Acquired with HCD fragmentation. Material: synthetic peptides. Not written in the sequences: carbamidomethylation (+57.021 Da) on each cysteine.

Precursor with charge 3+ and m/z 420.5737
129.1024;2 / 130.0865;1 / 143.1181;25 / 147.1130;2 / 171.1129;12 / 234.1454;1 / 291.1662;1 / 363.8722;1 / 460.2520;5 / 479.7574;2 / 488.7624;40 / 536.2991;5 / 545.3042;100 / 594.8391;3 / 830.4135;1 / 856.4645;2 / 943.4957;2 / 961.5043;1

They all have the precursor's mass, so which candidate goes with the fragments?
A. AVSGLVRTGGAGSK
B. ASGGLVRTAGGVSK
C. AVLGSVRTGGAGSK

C. Match counts for b and y ions: 6 for A, 3 for B and 8 for C.

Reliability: confident
Peak identities: 129.10 (y1-H2O) | 130.09 (y1-NH3) | 143.12 (a2) | 147.11 (y1) | 171.11 (b2) | 234.15 (y2) | 291.17 (y3) | 363.87 (y12 3+) | 460.25 (y10 2+) | 479.76 (y11-H2O 2+) | 488.76 (y11 2+) | 536.30 (y12-H2O 2+) | 545.30 (y12 2+) | 594.84 (y13 2+)